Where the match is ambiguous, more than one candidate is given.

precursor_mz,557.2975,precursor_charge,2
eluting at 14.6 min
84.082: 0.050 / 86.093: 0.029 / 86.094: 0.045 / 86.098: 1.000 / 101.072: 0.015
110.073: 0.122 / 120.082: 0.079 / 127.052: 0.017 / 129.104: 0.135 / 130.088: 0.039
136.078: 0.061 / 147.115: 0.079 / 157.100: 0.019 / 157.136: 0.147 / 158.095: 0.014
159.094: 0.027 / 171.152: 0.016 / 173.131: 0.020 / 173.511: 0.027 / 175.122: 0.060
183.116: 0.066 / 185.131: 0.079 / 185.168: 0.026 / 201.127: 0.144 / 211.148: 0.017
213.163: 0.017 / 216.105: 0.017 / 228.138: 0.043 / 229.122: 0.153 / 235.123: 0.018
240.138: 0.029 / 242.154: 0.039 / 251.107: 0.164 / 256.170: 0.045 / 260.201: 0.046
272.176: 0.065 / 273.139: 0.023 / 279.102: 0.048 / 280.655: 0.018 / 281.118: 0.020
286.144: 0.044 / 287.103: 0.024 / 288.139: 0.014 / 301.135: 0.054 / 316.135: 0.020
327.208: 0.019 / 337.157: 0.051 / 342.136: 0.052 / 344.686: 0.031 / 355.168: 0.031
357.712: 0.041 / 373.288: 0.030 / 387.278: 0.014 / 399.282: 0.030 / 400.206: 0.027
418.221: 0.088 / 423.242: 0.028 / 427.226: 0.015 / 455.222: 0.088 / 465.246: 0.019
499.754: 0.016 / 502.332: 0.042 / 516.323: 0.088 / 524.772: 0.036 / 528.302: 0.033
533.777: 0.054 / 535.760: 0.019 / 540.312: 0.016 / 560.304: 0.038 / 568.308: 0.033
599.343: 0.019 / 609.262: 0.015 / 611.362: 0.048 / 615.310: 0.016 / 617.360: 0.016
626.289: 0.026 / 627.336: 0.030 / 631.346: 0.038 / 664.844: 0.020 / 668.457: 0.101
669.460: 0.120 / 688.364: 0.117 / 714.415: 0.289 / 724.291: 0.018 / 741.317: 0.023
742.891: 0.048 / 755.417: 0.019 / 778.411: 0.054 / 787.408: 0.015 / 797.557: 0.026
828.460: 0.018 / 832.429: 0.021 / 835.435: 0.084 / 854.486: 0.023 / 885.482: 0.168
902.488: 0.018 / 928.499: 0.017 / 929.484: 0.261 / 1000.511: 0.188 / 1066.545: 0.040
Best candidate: IDGNPDELIK
Estimated probability: 99%
Mods: none
Molecular formula: C48H80N12O18
Theoretical neutral mass: 1112.5714 Da
Mass error: +8.2 ppm
Intensity explained: 45%
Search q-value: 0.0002
Protein match: Proteasome subunit alpha type-6 (PRE5, P40302)
Residues: 182-191
Residues whose order the peaks leave open: none
Explained peaks: 84.082 K-NH3 immonium; 86.098 L/I immonium; 129.104 y1-H2O; 130.088 y1-NH3; 147.115 y1; 201.127 a2; 229.122 b2; 260.201 y2; 286.144 b3; 287.103 int. DGN; 342.136 int. PDE; 357.712 y6(2+); 373.288 y3; 455.222 int. PDEL; 502.332 y4; 568.308 int. PDELI; 617.360 y5; 714.415 y6; 724.291 b7-NH3; 741.317 b7; 828.460 y7; 885.482 y8; 1000.511 y9

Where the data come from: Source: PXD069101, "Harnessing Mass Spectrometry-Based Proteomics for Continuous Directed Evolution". The sample was prepared from Saccharomyces cerevisiae. Yeast OrthoRep populations carrying the Arabidopsis methionine synthases AtMS1 or AtMS2 were continuously evolved under rising selenomethionine in methionine-free medium. Label-free untargeted proteomics compared evolved with unevolved (starter) populations of each enzyme to assess target enzyme abundance and host methionine metabolic adaptation. Enzyme: trypsin. Fragment ions were generated by HCD.